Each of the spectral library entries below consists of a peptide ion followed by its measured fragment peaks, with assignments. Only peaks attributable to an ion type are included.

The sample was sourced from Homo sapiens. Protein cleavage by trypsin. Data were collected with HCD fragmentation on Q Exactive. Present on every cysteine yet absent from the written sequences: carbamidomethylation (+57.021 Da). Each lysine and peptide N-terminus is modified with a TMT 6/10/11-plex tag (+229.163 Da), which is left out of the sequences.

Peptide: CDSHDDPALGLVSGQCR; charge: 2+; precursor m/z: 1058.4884
    110.071 <282> [H immonium]
    112.087 <268> [R-17 immonium]
    175.119 <503> [y1]
    230.170 <1685> [whole tag]
    318.123 <813> [y2-17]
    339.203 <859> [internal PALG]
    362.206 <511> [a1]
    390.201 <597> [b1]
    452.288 <419> [internal PALGL]
    505.229 <3113> [b2]
    520.230 <376> [y4]
    564.235 <906> [b8(2+)]
    564.265 <377> [a3]
    592.261 <793> [b3]
    607.262 <556> [y5]
    649.288 <585> [b10(2+)]
    689.301 <355> [y6-17]
    706.329 <343> [y6]
    844.348 <2010> [b5]
    876.437 <718> [y8]
    959.374 <3579> [b6]
    1056.432 <303> [b7]
    1140.585 <519> [y11-17]
    1157.610 <10000> [y11]
    1254.629 <396> [y12-18]
    1272.638 <1061> [y12]
Match probability: 0.99